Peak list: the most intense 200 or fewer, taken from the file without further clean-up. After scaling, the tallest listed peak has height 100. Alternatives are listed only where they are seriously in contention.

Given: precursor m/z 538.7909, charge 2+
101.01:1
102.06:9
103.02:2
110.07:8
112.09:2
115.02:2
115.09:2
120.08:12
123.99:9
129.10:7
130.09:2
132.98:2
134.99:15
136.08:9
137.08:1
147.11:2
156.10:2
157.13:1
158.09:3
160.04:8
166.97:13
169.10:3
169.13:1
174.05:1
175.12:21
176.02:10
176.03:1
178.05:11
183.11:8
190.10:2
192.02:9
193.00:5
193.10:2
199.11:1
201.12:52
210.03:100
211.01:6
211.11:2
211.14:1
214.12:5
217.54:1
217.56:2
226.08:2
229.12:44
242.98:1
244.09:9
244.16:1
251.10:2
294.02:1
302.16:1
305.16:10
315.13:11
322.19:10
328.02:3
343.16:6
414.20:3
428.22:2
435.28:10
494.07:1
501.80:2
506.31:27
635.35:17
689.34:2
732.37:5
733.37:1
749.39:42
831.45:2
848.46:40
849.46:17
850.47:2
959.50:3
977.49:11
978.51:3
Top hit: VEVNEAIFR
Conf.: confident, 99%
Next best: -
Modified residues: none | Monoisotopic mass: 1075.5662 Da | Precursor mass error: +1.0 ppm | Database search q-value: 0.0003 | Precursor neutral mass: 1075.567 Da | Residues whose order the peaks leave open: V1-E2
Labelled peaks: y1 175.12; y2 322.19; y3 435.28; y4 506.31; y5 635.35; y6 749.39; y7 848.46; b2 229.12; y1-NH3 158.09; y2-NH3 305.16; y6-NH3 732.37; y8-H2O 959.50; b2-H2O 211.11; a2 201.12; int(VN) 214.12; int(NE-H2O) 226.08; int(NE) 244.09; int(NEA) 315.13; int(EVN) 343.16; int(VNEA) 414.20; int(NEAI) 428.22; E immonium 102.06; R-NH3 immonium 112.09; F immonium 120.08; y6-NH3 13C 733.37

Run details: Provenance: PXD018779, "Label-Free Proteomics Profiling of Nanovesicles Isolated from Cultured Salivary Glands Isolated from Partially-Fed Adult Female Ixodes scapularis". Sample origin: Ixodes scapularis. Extracellular vesicles secreted by ex vivo cultured salivary glands of partially fed adult female Ixodes scapularis were purified on a sucrose density gradient and their protein cargo was characterised by label-free proteomics. This is a descriptive cargo catalogue from two independent vesicle preparations, with no compared conditions. Recorded for this sample: material: salivary gland extracellular vesicles; time: partially fed adult female, 24 hours ex vivo culture; medium: L15C300 vesicle-free medium; extract: sucrose gradient vesicle fraction. The protein sample was treated with trypsin for digestion. Instrument = Q Exactive HF.